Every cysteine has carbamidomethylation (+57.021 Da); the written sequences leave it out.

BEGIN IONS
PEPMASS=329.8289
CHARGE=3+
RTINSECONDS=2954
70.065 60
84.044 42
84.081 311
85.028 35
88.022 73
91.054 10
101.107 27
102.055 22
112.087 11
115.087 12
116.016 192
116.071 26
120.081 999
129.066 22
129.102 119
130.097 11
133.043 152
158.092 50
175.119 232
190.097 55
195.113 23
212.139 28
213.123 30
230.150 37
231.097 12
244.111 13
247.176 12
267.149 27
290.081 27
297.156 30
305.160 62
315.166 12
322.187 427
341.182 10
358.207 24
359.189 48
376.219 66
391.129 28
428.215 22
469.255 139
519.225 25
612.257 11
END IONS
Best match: KTECFFR, 99%
PTMs: only the fixed ones; Theoretical neutral mass: 986.4644 Da; Precursor error: +0.5 ppm; Explained intensity: 76%; Bonds covered: 5 of 6; From protein: Catalase (katA, P77872); Location: 87-93; Species: Helicobacter pylori
What each peak is: 175.119 = y(1), 322.187 = y(2), 469.255 = y(3), 230.150 = b(2), 359.189 = b(3), 519.225 = b(4), 158.092 = y(1)-NH3, 305.160 = y(2)-NH3, 612.257 = y(4)-NH3, 212.139 = b(2)-H2O, 213.123 = b(2)-NH3, 341.182 = b(3)-H2O, 101.107 = a(1), 231.097 = internal TE, 290.081 = internal EC, 391.129 = internal TEC, 84.044 = imm(E-H2O), 84.081 = imm(K-NH3), 102.055 = imm(E), 112.087 = imm(R-NH3), 120.081 = imm(F), 133.043 = imm(C(cam))

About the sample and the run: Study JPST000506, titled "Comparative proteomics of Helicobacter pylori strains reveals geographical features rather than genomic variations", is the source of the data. The sample: organism: Helicobacter pylori. Digest: trypsin.